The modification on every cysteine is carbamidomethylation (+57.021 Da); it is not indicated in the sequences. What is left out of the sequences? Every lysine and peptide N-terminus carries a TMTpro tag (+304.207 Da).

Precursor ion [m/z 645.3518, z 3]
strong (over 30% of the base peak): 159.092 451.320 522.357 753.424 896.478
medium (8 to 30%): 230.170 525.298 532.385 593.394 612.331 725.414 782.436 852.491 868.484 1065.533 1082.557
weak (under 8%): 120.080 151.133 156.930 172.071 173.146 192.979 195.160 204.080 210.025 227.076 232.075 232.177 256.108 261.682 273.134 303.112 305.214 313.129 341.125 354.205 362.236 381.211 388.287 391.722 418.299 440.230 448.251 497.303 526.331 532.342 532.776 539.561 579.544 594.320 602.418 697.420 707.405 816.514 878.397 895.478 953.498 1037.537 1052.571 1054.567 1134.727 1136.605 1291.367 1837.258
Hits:
* GYSLGNWVCAAK (99%)
Modifications: only the fixed ones; Elemental formula: C75[13C]14H138N18[15N]4O23S; Monoisotopic mass: 1933.0377 Da; Precursor error: -2.1 ppm; Intensity explained: 83%; Source protein: Lysozyme C (LYZ, P00698); Order not fixed by the main ion series: none
Peak labels: 159.092 -> imm W; 172.071 -> internal GN; 204.080 -> internal CA-CO; 232.075 -> internal CA; 261.682 -> y2^2; 303.112 -> internal CAA; 305.214 -> tag ion; 362.236 -> b1; 451.320 -> y1; 497.303 -> a2; 522.357 -> y2; 525.298 -> b2; 593.394 -> y3; 594.320 -> b3-H2O; 612.331 -> b3; 697.420 -> a4; 707.405 -> b4-H2O; 725.414 -> b4; 753.424 -> y4; 782.436 -> b5; 852.491 -> y5; 868.484 -> a6; 896.478 -> b6; 1054.567 -> a7; 1065.533 -> b7-NH3; 1082.557 -> b7

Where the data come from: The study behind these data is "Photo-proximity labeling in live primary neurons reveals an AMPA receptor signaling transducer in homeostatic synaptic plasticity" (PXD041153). Sample source (organism): Rattus norvegicus. The sample: material: primary neurons. Enzyme used for proteolysis: trypsin. Acquisition was done on Orbitrap Exploris 480. Fragment peaks have been charge-reduced to 1+ wherever their charge could be determined.